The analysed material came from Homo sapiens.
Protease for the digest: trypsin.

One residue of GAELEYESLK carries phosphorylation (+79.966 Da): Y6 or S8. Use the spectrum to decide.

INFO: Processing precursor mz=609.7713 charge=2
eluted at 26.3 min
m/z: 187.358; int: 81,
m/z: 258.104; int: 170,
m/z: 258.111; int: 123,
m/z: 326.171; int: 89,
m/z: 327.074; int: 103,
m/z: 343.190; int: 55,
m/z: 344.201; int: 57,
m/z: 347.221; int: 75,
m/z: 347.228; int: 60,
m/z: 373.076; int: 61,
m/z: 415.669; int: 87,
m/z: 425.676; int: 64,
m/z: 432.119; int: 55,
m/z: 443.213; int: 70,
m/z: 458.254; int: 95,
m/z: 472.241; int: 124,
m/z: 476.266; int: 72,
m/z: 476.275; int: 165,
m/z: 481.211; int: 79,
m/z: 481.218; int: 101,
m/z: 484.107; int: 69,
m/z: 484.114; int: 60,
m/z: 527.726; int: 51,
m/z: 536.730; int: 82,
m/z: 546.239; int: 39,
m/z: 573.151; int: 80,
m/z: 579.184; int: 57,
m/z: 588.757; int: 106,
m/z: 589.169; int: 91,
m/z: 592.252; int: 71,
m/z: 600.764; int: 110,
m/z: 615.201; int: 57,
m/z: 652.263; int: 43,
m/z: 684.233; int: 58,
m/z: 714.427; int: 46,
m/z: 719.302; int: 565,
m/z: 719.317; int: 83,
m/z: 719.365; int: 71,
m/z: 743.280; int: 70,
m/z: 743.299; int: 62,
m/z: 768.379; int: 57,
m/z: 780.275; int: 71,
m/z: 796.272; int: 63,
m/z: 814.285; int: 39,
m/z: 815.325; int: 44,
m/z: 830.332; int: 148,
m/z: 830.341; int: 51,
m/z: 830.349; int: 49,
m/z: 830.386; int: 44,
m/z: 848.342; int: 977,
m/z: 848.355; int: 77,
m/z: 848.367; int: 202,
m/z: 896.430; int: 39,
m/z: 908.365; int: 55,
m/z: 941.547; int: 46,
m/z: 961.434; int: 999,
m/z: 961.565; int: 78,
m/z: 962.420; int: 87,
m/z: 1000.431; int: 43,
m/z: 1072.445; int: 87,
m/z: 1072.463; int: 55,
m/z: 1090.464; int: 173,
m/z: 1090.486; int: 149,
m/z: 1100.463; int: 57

The modification sits at Y6, so the peptide is GAELEY(ph)ESLK. Evidence: y3 at 347.228 and y4 at 476.275. Fits Y6. Does not fit S8.

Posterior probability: 99%
Labelled peaks:
258.111 → b3
347.228 → y3
415.669 → y6-H2O 2+
443.213 → internal AELE
458.254 → y4-H2O
476.275 → y4
481.218 → y7 2+
536.730 → y8-H2O 2+
600.764 → p-H2O 2+
719.302 → y5
830.332 → y6-H2O
848.342 → y6
961.434 → y7
1072.463 → y8-H2O
1090.464 → y8